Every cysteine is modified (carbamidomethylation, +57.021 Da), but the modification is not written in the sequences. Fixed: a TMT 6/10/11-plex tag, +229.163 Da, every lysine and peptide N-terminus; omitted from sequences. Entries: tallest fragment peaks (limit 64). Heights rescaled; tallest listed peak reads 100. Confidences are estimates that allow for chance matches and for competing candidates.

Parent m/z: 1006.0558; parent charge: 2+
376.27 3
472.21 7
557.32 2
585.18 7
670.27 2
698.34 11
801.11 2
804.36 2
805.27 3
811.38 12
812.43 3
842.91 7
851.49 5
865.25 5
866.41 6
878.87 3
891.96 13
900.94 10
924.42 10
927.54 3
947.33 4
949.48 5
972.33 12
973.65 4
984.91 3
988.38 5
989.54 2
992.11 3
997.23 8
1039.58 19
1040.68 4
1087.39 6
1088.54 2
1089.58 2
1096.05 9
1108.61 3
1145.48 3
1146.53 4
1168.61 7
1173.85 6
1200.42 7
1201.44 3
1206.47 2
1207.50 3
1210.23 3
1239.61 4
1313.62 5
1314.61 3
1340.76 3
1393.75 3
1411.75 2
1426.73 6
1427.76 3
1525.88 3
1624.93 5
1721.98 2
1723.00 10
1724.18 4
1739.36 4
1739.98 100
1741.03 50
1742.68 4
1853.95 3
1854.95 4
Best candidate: NQILIIDEATANVDPR [99%]
Modified residues: only the fixed ones
Chemical formula: C84[13C]4H148N23[15N]O29
Mass error: +1.1 ppm
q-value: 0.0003
Organism: Homo sapiens
Measured neutral mass: 2010.097 Da
Order taken from the database: N1-Q2, P15-R16
Fragment assignments: 1739.98 (b14), 1741.03 (b14 M+1), 1039.58 (b7), 811.38 (b5), 972.33 (y9), 698.34 (b4), 924.42 (b6), 1723.00 (b14-NH3), 997.23 (parent-H2O++), 585.18 (b3), 472.21 (b2), 1168.61 (b8), 1200.42 (y11), 1087.39 (y10), 1426.73 (y13), 1624.93 (b13), 1313.62 (y12), 1040.68 (b7 M+1), 1239.61 (b9), 1724.18 (b14-NH3 M+1), 1340.76 (b10), 1427.76 (y13 M+1), 1393.75 (b11-H2O), 1201.44 (y11 M+1), 812.43 (b5 M+1), 1314.61 (y12 M+1), 1525.88 (b12), 670.27 (a4), 1411.75 (b11), 1088.54 (y10 M+1), 1721.98 (b14-H2O), 557.32 (a3)

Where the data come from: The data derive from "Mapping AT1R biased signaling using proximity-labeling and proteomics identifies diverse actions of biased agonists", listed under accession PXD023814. The biological source of the sample is Homo sapiens. Recorded for this sample: material: cells (streptavidin-enriched proximity-labeled proteins); genotype: doxycycline-inducible AT1R-APEX overexpression; extract: biotin-streptavidin enrichment; method: TMT multiplexed labeling, Orbitrap. Digestion: trypsin. Note that fragmentation was by CID. Fragment masses are of low resolution, good to about 0.5 m/z.